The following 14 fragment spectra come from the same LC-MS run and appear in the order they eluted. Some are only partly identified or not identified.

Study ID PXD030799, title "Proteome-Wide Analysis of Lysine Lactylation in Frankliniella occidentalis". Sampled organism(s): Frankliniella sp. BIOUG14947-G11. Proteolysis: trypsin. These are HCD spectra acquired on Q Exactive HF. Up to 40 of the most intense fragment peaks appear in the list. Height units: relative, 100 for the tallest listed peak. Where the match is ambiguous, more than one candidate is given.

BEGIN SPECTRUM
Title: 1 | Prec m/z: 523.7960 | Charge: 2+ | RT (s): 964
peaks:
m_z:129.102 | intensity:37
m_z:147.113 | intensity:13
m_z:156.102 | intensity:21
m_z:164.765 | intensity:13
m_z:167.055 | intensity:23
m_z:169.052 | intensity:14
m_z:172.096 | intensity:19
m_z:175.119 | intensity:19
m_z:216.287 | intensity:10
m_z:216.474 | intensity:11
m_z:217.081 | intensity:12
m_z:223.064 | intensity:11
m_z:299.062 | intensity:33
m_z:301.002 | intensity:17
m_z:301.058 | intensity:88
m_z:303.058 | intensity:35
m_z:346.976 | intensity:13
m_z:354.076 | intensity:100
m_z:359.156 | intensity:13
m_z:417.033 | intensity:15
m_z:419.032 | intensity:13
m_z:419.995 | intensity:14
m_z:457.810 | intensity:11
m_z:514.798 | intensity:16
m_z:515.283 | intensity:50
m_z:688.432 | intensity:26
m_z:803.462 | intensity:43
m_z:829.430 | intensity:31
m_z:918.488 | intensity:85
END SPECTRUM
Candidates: {"KDDK[Lactyl]TVIR": 0.85, "none of these": 0.15}
Mods: lactylation on K4; Chemical formula: C44H79N13O16; Calculated monoisotopic mass: 1045.5768 Da; Precursor mass error: +0.6 ppm; Stretches of unproven order: K4-I7
Ion assignments:
y1	175.119
y5	688.432
y6	803.462
y7	918.488
b3	359.156
precursor-NH3++	515.283

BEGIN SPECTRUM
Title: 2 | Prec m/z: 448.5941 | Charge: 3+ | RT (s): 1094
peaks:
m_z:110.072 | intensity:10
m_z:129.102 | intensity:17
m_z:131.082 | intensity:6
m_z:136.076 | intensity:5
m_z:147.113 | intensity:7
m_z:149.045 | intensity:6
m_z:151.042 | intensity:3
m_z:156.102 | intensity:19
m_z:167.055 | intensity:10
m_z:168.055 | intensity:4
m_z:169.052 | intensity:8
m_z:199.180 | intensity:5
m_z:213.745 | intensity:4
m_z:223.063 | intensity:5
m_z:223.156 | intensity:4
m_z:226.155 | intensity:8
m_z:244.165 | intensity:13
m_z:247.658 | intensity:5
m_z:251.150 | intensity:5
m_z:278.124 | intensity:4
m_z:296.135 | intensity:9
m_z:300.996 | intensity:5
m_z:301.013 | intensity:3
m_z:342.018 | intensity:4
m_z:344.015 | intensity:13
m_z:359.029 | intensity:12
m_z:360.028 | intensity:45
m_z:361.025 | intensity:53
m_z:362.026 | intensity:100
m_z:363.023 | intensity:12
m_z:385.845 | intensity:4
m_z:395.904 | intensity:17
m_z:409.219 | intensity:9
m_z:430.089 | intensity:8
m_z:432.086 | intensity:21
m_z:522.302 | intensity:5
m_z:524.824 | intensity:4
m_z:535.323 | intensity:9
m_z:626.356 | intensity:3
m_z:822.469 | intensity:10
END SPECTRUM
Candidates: {"SAHLISK[Lactyl]YKPK": 0.85, "none of these": 0.15}
Mods: lactylation on K7; Chemical formula: C62H102N16O17; Calculated monoisotopic mass: 1342.7609 Da; Precursor mass error: -0.3 ppm; Stretches of unproven order: S1-A2, S6-K7, Y8-K9
Ion assignments:
y1	147.113
y2	244.165
y4	535.323
y6	822.469
y8++	524.824
y9+++	395.904
b3	296.135
b4	409.219
b5	522.302
y1-H2O	129.102
y2-H2O	226.155
b3-H2O	278.124
a2	131.082
H immonium	110.072
Y immonium	136.076

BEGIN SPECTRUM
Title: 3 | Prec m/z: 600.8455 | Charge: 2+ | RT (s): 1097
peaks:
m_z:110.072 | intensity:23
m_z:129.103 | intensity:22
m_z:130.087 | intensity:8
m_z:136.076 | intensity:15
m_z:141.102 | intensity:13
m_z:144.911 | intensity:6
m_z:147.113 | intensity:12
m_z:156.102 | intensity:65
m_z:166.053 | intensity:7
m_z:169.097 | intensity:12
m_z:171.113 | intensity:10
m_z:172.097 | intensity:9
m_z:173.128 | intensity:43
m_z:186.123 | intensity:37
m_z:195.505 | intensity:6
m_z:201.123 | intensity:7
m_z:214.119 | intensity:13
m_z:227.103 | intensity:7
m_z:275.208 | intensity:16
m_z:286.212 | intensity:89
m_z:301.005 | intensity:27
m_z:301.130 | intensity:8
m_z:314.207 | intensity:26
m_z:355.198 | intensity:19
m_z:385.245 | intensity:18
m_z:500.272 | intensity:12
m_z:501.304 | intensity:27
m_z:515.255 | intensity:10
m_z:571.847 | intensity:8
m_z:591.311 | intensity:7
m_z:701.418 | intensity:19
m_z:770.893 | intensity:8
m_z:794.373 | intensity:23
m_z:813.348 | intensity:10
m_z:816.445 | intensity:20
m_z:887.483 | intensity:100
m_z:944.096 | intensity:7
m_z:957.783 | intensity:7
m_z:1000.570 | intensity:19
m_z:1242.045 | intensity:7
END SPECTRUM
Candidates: {"K[Lactyl]LADVTPEKK": 0.90}
Mods: lactylation on K1; Chemical formula: C53H93N13O18; Calculated monoisotopic mass: 1199.6762 Da; Precursor mass error: +0.2 ppm; Stretches of unproven order: V5-T6, P7-E8
Ion assignments:
y1	147.113
y2	275.208
y4	501.304
y6	701.418
y7	816.445
y8	887.483
y9	1000.570
b2	314.207
b3	385.245
b4	500.272
y1-H2O	129.103
y1-NH3	130.087
a1	173.128
a2	286.212
internal VT	201.123
internal PE	227.103
internal PEK	355.198

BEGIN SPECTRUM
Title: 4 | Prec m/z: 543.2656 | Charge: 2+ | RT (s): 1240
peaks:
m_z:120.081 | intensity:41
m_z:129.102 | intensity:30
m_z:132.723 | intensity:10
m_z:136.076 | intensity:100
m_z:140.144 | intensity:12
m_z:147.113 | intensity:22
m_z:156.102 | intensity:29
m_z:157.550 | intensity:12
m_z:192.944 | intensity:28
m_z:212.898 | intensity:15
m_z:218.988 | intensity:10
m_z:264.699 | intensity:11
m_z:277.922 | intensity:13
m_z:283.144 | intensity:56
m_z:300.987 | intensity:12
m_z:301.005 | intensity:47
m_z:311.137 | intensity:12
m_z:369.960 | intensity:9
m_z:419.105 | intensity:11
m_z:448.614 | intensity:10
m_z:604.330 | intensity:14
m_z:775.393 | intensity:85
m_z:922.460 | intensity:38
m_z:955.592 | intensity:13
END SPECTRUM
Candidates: {"YFGNK[Lactyl]EQK": 0.90}
Mods: lactylation on K5; Chemical formula: C49H72N12O16; Calculated monoisotopic mass: 1084.5189 Da; Precursor mass error: -2.1 ppm; Stretches of unproven order: G3-N4, K5-Q7
Ion assignments:
y1	147.113
y4	604.330
y6	775.393
y7	922.460
b2	311.137
y1-H2O	129.102
a2	283.144
F immonium	120.081
Y immonium	136.076

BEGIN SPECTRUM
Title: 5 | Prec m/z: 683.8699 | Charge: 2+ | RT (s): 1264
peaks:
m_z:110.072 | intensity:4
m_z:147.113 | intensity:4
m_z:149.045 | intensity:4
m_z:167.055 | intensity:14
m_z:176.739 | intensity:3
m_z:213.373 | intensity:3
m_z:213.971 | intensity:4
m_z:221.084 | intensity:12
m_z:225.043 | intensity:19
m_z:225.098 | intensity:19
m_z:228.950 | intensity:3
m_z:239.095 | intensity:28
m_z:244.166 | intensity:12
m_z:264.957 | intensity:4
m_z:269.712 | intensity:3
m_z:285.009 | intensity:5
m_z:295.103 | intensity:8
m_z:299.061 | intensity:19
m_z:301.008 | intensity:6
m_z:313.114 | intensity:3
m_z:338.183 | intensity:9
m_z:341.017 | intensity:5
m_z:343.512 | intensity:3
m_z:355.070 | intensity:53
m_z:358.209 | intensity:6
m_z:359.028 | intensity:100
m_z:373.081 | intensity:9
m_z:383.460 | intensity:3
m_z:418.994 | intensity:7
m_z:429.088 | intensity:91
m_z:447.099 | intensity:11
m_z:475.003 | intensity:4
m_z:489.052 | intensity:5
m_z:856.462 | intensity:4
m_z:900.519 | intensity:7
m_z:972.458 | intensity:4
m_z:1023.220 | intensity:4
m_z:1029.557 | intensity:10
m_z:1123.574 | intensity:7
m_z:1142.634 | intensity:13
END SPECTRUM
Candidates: {"SHLEGK[Lactyl]TAINPK": 0.85, "none of these": 0.15}
Mods: lactylation on K6; Chemical formula: C59H99N17O20; Calculated monoisotopic mass: 1365.7252 Da; Precursor mass error: +0.0 ppm; Stretches of unproven order: S1-H2, G5-I9
Ion assignments:
y1	147.113
y2	244.166
y3	358.209
y8	900.519
y9	1029.557
y10	1142.634
b2	225.098
b3	338.183
b10	1123.574
H immonium	110.072

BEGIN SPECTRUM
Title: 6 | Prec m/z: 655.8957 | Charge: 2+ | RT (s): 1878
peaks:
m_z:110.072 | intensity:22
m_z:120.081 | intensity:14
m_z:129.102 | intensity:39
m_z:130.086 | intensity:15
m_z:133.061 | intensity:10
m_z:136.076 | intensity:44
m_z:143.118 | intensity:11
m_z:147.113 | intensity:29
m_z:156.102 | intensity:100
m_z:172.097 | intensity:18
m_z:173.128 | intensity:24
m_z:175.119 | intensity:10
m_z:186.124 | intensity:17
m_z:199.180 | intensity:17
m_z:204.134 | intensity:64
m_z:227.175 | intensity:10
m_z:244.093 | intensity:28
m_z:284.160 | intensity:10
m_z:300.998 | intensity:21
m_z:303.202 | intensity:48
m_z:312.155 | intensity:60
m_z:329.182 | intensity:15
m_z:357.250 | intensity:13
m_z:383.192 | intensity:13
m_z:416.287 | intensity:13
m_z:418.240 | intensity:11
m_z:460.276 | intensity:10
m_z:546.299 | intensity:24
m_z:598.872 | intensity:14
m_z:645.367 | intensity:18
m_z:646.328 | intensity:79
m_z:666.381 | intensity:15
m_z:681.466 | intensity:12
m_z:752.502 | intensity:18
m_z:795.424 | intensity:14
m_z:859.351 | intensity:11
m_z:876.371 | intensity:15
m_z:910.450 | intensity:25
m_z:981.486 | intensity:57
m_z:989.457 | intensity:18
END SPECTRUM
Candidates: {"NPFK[Lactyl]APVKPIK": 0.35, "none of these": 0.65}
Ion assignments:
y1	147.113
y3	357.250
y6	681.466
y7	752.502
y10++	598.872
y1-H2O	129.102
y1-NH3	130.086
F immonium	120.081

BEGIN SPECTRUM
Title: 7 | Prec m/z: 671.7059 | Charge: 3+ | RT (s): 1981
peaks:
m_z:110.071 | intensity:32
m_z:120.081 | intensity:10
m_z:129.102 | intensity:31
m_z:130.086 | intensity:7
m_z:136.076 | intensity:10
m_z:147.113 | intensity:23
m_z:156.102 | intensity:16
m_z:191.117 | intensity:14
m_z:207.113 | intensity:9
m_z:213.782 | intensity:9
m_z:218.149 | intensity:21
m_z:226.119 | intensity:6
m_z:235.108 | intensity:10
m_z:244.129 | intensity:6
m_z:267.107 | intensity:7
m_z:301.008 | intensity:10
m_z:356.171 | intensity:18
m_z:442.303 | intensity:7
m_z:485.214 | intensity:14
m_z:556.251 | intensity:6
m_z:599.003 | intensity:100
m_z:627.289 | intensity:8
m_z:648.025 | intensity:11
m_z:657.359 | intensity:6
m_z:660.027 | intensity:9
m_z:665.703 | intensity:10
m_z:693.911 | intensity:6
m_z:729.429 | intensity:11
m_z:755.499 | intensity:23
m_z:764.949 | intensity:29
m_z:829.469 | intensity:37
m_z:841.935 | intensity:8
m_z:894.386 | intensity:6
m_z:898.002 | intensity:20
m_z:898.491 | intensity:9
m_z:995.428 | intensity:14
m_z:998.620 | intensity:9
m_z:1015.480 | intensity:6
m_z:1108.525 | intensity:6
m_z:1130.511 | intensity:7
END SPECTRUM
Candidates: {"AFHEAASTK[Lactyl]DKPTILLAK": 0.85, "none of these": 0.15}
Mods: lactylation on K9; Chemical formula: C91H149N23O28; Calculated monoisotopic mass: 2012.0942 Da; Precursor mass error: +0.8 ppm; Stretches of unproven order: S7-K9, P12-L15
Ion assignments:
y1	147.113
y2	218.149
y7	755.499
y8++	442.303
y9	998.620
y12++	693.911
y13++	729.429
y14++	764.949
y15++	829.469
y16++	898.002
y16+++	599.003
y17+++	648.025
b3	356.171
b4	485.214
b5	556.251
b6	627.289
b9	1015.480
b10	1130.511
b15++	841.935
b16++	898.491
y1-H2O	129.102
y1-NH3	130.086
a2	191.117
precursor-H2O+++	665.703
internal DK	244.129
internal HE	267.107
H immonium	110.071
F immonium	120.081

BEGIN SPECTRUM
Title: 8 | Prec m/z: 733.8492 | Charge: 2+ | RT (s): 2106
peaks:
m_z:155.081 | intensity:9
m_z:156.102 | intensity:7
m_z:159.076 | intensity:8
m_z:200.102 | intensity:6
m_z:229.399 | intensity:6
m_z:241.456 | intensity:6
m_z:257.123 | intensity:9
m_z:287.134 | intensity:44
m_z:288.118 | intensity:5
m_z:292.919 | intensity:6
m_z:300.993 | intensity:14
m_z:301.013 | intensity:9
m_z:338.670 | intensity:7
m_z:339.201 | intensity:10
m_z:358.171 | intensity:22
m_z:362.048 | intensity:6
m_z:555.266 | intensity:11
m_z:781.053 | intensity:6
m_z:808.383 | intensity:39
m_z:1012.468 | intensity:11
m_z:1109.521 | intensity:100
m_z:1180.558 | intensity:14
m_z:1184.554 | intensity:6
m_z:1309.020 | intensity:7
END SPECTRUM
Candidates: {"TGQAPGFPYTDANK": 0.90}
Mods: none; Chemical formula: C65H95N17O22; Calculated monoisotopic mass: 1465.6838 Da; Precursor mass error: +0.1 ppm; Stretches of unproven order: T1-G2, G6-F7, P8-K14
Ion assignments:
y7	808.383
y9	1012.468
y10	1109.521
y10++	555.266
y11	1180.558
b2	159.076
b3	287.134
b4	358.171
internal PG	155.081
internal QA	200.102
internal GQA	257.123
internal TDA	288.118

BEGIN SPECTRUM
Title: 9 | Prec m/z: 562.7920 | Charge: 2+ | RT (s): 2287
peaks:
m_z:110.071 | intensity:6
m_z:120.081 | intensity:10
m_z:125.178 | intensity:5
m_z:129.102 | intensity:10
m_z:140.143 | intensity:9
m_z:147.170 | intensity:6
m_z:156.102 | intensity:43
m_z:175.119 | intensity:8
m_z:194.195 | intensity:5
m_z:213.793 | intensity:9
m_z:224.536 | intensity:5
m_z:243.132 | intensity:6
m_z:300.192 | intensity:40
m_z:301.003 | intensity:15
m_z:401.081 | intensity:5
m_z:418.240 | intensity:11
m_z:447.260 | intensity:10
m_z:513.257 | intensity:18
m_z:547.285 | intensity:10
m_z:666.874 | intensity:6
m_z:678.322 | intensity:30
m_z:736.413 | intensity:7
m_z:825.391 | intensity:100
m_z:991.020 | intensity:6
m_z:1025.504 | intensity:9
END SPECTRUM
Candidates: {"VK[Lactyl]FMEGVSR": 0.90}
Mods: lactylation on K2; Chemical formula: C49H81N13O15S; Calculated monoisotopic mass: 1123.5696 Da; Precursor mass error: -0.1 ppm; Stretches of unproven order: G6-S8
Ion assignments:
y1	175.119
y4	418.240
y5	547.285
y6	678.322
y7	825.391
y8	1025.504
y8++	513.257
b2	300.192
b3	447.260
F immonium	120.081

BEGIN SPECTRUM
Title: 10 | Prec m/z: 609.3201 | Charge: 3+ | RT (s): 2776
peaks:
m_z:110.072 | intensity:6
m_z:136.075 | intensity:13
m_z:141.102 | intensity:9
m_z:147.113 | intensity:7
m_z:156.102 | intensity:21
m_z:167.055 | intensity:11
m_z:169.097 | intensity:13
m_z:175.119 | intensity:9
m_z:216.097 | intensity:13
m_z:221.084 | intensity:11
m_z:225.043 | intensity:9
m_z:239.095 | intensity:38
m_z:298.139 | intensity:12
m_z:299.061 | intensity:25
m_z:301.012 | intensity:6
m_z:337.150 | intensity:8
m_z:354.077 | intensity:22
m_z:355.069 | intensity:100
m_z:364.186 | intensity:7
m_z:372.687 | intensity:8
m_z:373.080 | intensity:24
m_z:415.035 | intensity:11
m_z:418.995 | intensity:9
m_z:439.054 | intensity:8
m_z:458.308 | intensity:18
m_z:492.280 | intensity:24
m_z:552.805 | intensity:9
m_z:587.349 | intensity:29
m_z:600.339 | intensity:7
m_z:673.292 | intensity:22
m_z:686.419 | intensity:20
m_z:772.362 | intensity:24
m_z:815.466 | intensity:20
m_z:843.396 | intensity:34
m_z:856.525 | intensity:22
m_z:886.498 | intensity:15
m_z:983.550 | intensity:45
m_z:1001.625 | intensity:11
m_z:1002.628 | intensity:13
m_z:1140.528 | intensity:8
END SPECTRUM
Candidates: {"YHGDK[Lactyl]VAPAEVEAVLR": 0.90}
Mods: lactylation on K5; Chemical formula: C81H128N22O26; Calculated monoisotopic mass: 1824.9370 Da; Precursor mass error: +0.8 ppm; Stretches of unproven order: Y1-K5, A13-L15
Ion assignments:
y1	175.119
y4	458.308
y5	587.349
y6	686.419
y7	815.466
y8	886.498
y9	983.550
y9++	492.280
b5	673.292
b5++	337.150
b6	772.362
b7	843.396
b10	1140.528
internal AP-CO	141.102
internal AP	169.097
internal PAE	298.139
H immonium	110.072
Y immonium	136.075

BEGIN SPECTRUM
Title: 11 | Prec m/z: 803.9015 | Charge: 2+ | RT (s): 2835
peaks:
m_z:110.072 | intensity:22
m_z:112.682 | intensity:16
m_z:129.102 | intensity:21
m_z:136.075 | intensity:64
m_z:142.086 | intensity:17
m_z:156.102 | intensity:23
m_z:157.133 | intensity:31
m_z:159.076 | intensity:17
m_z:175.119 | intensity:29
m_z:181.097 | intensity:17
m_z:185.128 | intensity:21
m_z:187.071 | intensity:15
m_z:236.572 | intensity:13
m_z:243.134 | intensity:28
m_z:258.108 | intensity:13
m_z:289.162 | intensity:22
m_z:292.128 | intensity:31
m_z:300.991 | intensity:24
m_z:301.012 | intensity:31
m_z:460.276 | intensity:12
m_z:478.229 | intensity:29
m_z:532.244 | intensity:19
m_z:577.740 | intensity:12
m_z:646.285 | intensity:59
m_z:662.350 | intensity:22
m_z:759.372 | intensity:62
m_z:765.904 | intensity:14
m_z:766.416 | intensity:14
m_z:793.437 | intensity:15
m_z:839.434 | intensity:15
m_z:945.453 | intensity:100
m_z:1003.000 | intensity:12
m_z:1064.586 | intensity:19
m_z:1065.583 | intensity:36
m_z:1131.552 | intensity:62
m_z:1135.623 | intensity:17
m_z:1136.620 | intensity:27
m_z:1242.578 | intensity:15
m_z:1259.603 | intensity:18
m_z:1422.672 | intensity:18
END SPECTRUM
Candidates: {"ALYQK[Carboxymethyl]WINQDNR": 0.75, "none of these": 0.25}
Ion assignments:
y1	175.119
y2	289.162
y4	532.244
y5	646.285
y6	759.372
y7	945.453
y8	1131.552
y9	1259.603
y10	1422.672
b2	185.128
b5	662.350
y9-NH3	1242.578
a2	157.133
internal YQ	292.128
internal YQK[Carboxymethyl]	478.229
Y immonium	136.075

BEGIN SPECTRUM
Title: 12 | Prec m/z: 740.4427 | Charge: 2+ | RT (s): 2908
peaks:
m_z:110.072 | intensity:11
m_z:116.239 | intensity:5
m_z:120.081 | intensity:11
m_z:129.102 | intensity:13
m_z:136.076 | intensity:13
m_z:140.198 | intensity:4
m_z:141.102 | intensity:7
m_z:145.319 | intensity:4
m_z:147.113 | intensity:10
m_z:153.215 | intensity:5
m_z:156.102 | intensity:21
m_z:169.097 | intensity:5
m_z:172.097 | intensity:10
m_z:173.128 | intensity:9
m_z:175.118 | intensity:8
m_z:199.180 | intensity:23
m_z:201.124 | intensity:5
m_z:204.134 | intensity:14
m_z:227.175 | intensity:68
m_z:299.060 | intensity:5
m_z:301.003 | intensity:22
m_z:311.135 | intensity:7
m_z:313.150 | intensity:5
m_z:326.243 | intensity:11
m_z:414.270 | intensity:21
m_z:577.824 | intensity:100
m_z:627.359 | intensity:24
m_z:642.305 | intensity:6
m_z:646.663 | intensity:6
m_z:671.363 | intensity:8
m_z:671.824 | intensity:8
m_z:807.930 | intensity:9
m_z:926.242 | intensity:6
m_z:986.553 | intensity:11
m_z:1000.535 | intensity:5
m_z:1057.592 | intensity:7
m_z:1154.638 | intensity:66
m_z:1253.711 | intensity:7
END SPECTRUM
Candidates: {"ILVPAGSK[Lactyl]EVPIGK": 0.80, "none of these": 0.20}
Ion assignments:
y1	147.113
y2	204.134
y4	414.270
y9	986.553
y10	1057.592
y11	1154.638
y11++	577.824
y12	1253.711
y12++	627.359
b2	227.175
b3	326.243
y1-H2O	129.102
a2	199.180
internal PA-CO	141.102
internal PA	169.097
internal PAGS	313.150
internal PAGSK[Lactyl]E	642.305

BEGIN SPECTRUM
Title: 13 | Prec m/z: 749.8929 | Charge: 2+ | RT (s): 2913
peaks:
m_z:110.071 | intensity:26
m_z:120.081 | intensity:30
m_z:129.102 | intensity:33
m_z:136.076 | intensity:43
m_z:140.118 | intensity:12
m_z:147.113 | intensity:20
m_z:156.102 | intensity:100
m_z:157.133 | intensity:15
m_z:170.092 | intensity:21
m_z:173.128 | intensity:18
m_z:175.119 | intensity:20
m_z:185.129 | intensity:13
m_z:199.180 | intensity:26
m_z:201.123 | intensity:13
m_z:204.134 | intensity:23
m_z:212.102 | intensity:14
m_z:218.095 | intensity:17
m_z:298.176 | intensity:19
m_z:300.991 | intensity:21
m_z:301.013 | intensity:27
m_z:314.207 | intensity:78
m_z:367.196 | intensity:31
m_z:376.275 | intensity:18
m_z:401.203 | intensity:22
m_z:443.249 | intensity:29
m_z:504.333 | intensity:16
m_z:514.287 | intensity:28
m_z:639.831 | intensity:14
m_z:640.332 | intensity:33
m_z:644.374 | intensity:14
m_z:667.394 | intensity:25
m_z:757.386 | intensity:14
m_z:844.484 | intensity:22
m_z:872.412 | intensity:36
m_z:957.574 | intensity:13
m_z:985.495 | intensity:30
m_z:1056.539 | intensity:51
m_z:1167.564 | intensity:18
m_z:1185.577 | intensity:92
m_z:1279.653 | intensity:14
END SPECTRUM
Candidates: {"IK[Lactyl]EAIDSGFVYGK": 0.90}
Mods: lactylation on K2; Chemical formula: C69H107N15O22; Calculated monoisotopic mass: 1497.7715 Da; Precursor mass error: -0.2 ppm; Stretches of unproven order: I1-K2, S7-V10
Ion assignments:
y1	147.113
y2	204.134
y3	367.196
y7	757.386
y8	872.412
y9	985.495
y10	1056.539
y11	1185.577
b2	314.207
b3	443.249
b4	514.287
y1-H2O	129.102
y11-H2O	1167.564
internal AI-CO	157.133
internal AI	185.129
internal K[Lactyl]EA	401.203
F immonium	120.081
Y immonium	136.076

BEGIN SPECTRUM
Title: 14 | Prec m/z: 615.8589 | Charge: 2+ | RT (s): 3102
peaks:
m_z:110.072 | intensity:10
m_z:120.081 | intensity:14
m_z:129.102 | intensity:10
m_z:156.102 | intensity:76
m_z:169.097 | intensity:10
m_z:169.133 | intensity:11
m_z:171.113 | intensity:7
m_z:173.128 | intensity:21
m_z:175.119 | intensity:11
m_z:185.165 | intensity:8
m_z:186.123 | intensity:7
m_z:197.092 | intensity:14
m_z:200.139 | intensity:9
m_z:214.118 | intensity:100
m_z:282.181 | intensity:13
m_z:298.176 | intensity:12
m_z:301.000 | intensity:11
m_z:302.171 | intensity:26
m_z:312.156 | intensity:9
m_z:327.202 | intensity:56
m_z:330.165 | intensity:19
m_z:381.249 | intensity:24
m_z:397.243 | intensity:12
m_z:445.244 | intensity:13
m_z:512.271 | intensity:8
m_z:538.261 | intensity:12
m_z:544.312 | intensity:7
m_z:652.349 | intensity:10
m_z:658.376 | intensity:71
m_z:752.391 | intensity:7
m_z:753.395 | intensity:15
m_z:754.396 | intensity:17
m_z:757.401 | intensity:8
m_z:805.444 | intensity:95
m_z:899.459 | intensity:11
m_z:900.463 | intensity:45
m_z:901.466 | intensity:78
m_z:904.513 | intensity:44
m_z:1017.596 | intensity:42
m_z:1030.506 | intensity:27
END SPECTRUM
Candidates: {"VNLVFPK[Lactyl]VDK": 0.35, "VNLVFPKVDK[Lactyl]": 0.05, "none of these": 0.60}
Positional isomers that this scan does not fully resolve.
Ion assignments (best match):
y5	658.376
y6	805.444
y7	904.513
y8	1017.596
b2	214.118
b3	327.202
y1-H2O	129.102
b2-NH3	197.092
a2	186.123
internal PK[Lactyl]	298.176
internal PK[Lactyl]V	397.243
internal FPK[Lactyl]	445.244
internal PK[Lactyl]VD	512.271
internal VFPK[Lactyl]	544.312
F immonium	120.081